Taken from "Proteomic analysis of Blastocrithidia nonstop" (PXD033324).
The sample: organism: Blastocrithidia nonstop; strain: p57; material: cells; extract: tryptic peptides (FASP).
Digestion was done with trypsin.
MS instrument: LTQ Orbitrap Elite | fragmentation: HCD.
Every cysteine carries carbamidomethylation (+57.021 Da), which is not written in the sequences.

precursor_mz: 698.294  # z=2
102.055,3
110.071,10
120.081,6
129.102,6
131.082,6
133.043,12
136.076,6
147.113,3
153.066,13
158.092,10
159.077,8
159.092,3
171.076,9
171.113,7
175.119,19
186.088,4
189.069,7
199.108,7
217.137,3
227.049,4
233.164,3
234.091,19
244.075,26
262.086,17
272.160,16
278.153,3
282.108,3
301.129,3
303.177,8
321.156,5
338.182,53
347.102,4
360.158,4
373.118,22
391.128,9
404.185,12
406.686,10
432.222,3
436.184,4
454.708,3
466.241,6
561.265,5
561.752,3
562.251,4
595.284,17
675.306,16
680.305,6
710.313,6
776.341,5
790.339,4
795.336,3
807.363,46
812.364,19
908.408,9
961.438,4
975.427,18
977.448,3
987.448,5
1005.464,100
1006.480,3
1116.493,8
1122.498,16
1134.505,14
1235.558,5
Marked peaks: E immonium (102.055); a1 (133.043); Y immonium (136.076); y1-NH3 (158.092); internal-PT-CO (171.113); y1 (175.119); internal-PT (199.108); a2 (234.091); b2-H2O (244.075); b2 (262.086); y2-NH3 (321.156); y2 (338.182); b3-H2O (373.118); b3 (391.128); y6 2+ (404.185); y7 2+ (454.708); y3 (466.241); y4 (595.284); y5 (710.313); y6-NH3 (790.339); y6 (807.363); y7 (908.408); y8-H2O (987.448); y8 (1005.464); y9-H2O (1116.493); y9 (1134.505); y10 (1235.558)
Best candidate: CTEPTPDEQYR
Confidence: high
Modified residues: only the fixed ones; Explained intensity: 65%; Peptide ends: one end was not made by the enzyme; Residues the ladder does not order: none